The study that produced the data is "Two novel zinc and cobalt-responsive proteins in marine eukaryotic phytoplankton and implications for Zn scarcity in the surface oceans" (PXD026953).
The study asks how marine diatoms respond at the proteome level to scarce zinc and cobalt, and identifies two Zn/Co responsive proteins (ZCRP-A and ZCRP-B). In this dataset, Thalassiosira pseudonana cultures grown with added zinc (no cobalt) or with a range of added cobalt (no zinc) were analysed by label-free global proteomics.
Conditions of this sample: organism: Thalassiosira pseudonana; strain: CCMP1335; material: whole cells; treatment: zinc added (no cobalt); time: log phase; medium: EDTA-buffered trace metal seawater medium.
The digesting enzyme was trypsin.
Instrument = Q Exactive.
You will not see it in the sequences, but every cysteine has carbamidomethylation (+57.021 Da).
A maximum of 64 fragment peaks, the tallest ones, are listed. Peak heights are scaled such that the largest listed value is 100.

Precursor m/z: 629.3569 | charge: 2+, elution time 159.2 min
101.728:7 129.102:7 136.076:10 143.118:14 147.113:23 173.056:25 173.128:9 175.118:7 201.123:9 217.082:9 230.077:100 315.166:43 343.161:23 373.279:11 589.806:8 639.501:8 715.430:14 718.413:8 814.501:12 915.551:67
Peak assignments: 147.113 y1+, 373.279 y3+, 715.430 y6+, 814.501 y7+, 915.551 y8+, 173.056 b2+, 230.077 b3+, 343.161 b4+, 129.102 y1-H2O+, 315.166 a4+, 173.128 int. TV-CO, 201.123 int. TV
Top hit: DGGITVNDLLLK [confident, 99%]
Mods: none
Formula: C55H96N14O19
Precursor mass error: +1.3 ppm
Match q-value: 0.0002
Precursor neutral mass: 1256.699 Da
Stretches of unproven order: D1-G2, N7-L9